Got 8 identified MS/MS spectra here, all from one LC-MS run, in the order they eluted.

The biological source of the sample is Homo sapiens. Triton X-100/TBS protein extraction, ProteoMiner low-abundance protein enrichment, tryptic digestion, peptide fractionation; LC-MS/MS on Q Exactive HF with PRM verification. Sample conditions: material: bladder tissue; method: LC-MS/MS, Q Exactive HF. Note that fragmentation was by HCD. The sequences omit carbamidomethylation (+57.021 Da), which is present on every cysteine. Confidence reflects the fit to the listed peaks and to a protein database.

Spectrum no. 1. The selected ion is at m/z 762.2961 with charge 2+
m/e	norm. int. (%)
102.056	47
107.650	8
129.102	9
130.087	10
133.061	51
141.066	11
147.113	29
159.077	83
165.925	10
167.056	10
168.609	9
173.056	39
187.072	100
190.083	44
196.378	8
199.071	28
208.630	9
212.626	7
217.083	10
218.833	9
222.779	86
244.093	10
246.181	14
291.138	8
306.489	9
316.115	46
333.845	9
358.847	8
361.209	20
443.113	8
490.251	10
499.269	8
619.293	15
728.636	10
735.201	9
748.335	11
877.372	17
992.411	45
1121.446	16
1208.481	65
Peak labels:
y1	147.113
y2	246.181
y3	361.209
y4	490.251
y5	619.293
y6	748.335
y7	877.372
y8	992.411
y9	1121.446
y10	1208.481
b2	187.072
b3	316.115
y1-H2O	129.102
y1-NH3	130.087
a2	159.077
ES-H2O internal	199.071
ES internal	217.083
E immonium	102.056
Matches: {"DAESEDEEEEDVK": 0.99}

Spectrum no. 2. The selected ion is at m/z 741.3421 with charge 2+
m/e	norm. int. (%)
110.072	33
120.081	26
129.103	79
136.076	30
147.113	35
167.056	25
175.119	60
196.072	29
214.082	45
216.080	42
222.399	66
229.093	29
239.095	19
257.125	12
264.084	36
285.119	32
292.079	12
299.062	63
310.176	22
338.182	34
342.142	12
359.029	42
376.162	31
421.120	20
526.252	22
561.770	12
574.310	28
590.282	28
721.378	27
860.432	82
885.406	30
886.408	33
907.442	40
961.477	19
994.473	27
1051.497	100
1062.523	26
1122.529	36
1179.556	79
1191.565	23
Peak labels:
y1	175.119
y2	338.182
y4	574.310
y5	721.378
y7	907.442
y8	994.473
y9	1051.497
y9²⁺	526.252
y10	1122.529
y10²⁺	561.770
y11	1179.556
y11²⁺	590.282
b3-H2O	214.082
b4-H2O	285.119
b5-H2O	342.142
AGAG internal	257.125
H immonium	110.072
F immonium	120.081
Y immonium	136.076
Matches: {"GSSAGAGSGEFHVYR": 0.99}

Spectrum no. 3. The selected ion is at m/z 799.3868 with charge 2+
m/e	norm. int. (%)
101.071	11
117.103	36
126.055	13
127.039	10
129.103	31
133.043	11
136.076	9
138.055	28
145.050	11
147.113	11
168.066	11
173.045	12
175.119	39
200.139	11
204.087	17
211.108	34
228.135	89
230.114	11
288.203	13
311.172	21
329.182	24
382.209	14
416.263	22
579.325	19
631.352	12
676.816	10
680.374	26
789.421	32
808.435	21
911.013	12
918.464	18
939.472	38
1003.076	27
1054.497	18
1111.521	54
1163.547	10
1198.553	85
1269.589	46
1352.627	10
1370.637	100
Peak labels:
y1	175.119
y2	288.203
y3	416.263
y4	579.325
y5	680.374
y6	808.435
y7	939.472
y8	1054.497
y9	1111.521
y10	1198.553
y11	1269.589
y12	1370.637
b2	228.135
b3	329.182
y12-H2O	1352.627
y12-H2O²⁺	676.816
b2-NH3	211.108
b3-H2O	311.172
b4-H2O	382.209
a2	200.139
QT internal	230.114
Q immonium	101.071
Y immonium	136.076
Matches: {"VQTASGDMQTYQIR": 0.99}

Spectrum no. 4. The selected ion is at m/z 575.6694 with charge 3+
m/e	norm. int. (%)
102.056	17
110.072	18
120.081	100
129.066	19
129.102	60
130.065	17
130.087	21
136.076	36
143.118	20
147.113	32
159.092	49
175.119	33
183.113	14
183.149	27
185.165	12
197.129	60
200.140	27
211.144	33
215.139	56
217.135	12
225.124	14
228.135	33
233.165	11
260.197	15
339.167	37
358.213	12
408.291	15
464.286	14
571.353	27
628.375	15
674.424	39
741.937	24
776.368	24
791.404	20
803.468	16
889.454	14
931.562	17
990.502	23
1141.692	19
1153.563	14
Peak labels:
y1	147.113
y2	260.197
y4	464.286
y6	674.424
y7	803.468
y8	931.562
y10	1141.692
y10²⁺	571.353
y11²⁺	628.375
y13²⁺	741.937
y1-H2O	129.102
y1-NH3	130.087
b2-H2O	225.124
b3-H2O	339.167
a1	102.056
a2	215.139
PL-CO internal	183.149
IN-CO internal	200.140
PL internal	211.144
IN internal	228.135
F immonium	120.081
Matches: {"Q(deam)INLNPLKEPLGFIK": 0.95}

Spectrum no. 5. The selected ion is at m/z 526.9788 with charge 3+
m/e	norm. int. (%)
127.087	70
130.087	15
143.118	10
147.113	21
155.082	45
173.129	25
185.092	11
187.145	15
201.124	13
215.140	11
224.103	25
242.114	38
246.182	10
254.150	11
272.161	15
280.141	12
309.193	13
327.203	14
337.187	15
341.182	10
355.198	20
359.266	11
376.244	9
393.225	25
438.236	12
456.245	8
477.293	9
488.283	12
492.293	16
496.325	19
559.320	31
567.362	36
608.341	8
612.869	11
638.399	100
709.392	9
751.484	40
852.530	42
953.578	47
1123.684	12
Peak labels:
y1	147.113
y2	246.182
y3	359.266
y4	496.325
y5	567.362
y6	638.399
y7	751.484
y7²⁺	376.244
y8	852.530
y9	953.578
y9²⁺	477.293
y11	1123.684
y12²⁺	612.869
b2	155.082
b3	242.114
b4	355.198
b5	456.245
y1-NH3	130.087
b3-H2O	224.103
b4-H2O	337.187
b5-H2O	438.236
b7-H2O	608.341
b8-H2O	709.392
a2	127.087
a4	327.203
SL-CO internal	173.129
PS internal	185.092
LT-CO internal	187.145
SL internal	201.124
LT internal	215.140
LTG-H2O internal	254.150
LTG internal	272.161
AAH internal	280.141
IAAH internal	393.225
Matches: {"GPSLTGLTTIAAHLVK": 0.99}

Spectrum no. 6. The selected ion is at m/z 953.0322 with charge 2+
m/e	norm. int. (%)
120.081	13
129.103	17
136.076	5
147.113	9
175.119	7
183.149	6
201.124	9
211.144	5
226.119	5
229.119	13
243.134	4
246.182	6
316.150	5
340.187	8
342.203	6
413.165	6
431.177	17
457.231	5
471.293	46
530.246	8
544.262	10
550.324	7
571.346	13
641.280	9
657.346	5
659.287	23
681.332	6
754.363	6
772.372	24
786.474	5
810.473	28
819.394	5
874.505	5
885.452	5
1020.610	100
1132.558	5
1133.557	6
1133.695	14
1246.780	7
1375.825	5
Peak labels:
y1	147.113
y2	246.182
y4	471.293
y7	810.473
y9	1020.610
y10	1133.695
y11	1246.780
y12	1375.825
b2	229.119
b3	316.150
b4	431.177
b5	530.246
b6	659.287
b7	772.372
b8	885.452
y1-H2O	129.103
b4-H2O	413.165
b6-H2O	641.280
b7-H2O	754.363
a2	201.124
IP-CO internal	183.149
IP internal	211.144
PQ internal	226.119
EL internal	243.134
PLE internal	340.187
VEL internal	342.203
DVEL internal	457.231
PLPLE internal	550.324
Matches: {"N(deam)LSDVELIPLPLEPQVK": 0.99}

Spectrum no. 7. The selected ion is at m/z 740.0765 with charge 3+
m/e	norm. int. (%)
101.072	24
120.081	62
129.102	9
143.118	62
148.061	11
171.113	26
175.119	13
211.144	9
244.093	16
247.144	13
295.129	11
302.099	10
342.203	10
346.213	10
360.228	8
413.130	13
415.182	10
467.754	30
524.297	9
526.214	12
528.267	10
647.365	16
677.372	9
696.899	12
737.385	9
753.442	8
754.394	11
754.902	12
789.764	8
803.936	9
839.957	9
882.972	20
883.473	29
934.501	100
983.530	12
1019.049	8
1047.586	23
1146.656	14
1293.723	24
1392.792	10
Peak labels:
y1	175.119
y7	934.501
y7²⁺	467.754
y8	1047.586
y8²⁺	524.297
y9	1146.656
y10	1293.723
y10²⁺	647.365
y11	1392.792
y11²⁺	696.899
y12²⁺	753.442
b2	171.113
a2	143.118
IP internal	211.144
QD internal	244.093
VF internal	247.144
DAD internal	302.099
DLL internal	342.203
VFV internal	346.213
LVF internal	360.228
DADL internal	415.182
Q immonium	101.072
F immonium	120.081
Matches: {"AVQDADLLVFVIPHQFIHR": 0.90}

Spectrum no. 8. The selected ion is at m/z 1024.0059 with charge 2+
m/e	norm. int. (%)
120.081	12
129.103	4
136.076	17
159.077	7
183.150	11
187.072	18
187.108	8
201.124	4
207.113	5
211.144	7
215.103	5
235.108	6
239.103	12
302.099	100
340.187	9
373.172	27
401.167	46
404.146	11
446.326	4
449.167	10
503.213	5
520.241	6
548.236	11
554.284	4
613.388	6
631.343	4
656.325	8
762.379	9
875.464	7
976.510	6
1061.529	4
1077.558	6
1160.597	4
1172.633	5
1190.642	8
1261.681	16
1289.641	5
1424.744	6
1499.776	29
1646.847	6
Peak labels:
y2	239.103
y7	762.379
y10	1061.529
y11	1160.597
y12	1289.641
y14	1499.776
y15	1646.847
b2	187.072
b3	302.099
b4	401.167
b5	548.236
a2	159.077
a4	373.172
a5	520.241
PI-CO internal	183.150
DV-CO internal	187.108
AY-CO internal	207.113
PI internal	211.144
DV internal	215.103
AY internal	235.108
PIE internal	340.187
PIEVD internal	554.284
F immonium	120.081
Y immonium	136.076
Matches: {"DADVFPIEVDLAHTTLAYG": 0.99}